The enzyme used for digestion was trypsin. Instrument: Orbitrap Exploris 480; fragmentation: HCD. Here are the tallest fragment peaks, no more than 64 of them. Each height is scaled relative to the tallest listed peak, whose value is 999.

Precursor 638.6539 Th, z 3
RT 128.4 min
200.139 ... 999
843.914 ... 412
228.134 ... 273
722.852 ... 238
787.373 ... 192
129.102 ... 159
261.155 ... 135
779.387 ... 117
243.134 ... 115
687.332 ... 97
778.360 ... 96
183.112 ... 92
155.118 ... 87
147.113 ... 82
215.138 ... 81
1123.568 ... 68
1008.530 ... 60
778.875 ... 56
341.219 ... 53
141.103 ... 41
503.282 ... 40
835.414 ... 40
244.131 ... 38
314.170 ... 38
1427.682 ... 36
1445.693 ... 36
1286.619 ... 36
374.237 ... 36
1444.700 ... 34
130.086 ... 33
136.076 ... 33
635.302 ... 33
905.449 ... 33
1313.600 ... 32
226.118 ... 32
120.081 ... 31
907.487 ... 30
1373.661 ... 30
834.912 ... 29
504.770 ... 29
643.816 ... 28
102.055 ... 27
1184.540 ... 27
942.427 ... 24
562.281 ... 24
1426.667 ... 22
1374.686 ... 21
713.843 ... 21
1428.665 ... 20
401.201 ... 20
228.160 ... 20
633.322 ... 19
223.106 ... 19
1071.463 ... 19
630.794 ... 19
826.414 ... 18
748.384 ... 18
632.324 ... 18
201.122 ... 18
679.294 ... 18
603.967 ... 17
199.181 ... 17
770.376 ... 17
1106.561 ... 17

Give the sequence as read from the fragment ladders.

The precursor at m/z 638.6539, charge 3+, has a neutral mass of 1912.940 Da.

y-ion ladder, read starting at the C-terminus, from H2O plus a proton (19.018):
y1 147.113: +128.095 = K
y2 261.155: +114.042 = N
y3 374.237: +113.082 = L/I
y4 503.282: +129.045 = E
y5 632.324: +129.042 = E
y6 779.387: +147.063 = F
y7 907.487: +128.100 = K
y8 1008.530: +101.043 = T
y9 1123.568: +115.038 = D
y10 1286.619: +163.051 = Y
y11 1373.661: +87.042 = S
y12 1444.700: +71.039 = A
Step from the final y ion to the whole peptide (MH+): 469.25 = residues not identified by this step

b series, N-terminal end first, starting from the mass of a proton (1.007):
b2 228.134: +227.127 = perhaps A + R, or L/I + N, or Q + V (order unknown)
b3 341.219: +113.085 = L/I

From b 341.219, y 1444.700 and the neutral mass: 129.04 = E

So far the sequence reads [gap 227.127]LEASYDTKFEELNK, with masses in place of the unread parts. Any L could be I.

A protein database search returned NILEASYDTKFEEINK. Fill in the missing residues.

- NI: calculated 227.127, observed 227.127
The whole peptide comes to 1912.942 Da, against 1912.940 measured.

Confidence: secure, 99%
Labelled peaks:
immonium E 102.055
immonium F 120.081
y1-H2O 129.102
y1-NH3 130.086
immonium Y 136.076
y1 147.113
a2 200.139
LE-CO internal 215.138
b2 228.134
LE internal 243.134
y2-NH3 244.131
y2 261.155
LEA internal 314.170
b3 341.219
y3 374.237
LEAS internal 401.201
y4 503.282
y8²⁺ 504.770
y9²⁺ 562.281
y5 632.324
y10-NH3²⁺ 635.302
y10²⁺ 643.816
y11²⁺ 687.332
y12-H2O²⁺ 713.843
y12²⁺ 722.852
y13-H2O²⁺ 778.360
y6 779.387
y13²⁺ 787.373
y14-H2O²⁺ 834.912
y14-H2O²⁺ iso1 835.414
y14²⁺ 843.914
y7 907.487
y8 1008.530
y9 1123.568
y10 1286.619
y11 1373.661
y12-NH3 1427.682
y12 1444.700
y12 iso1 1445.693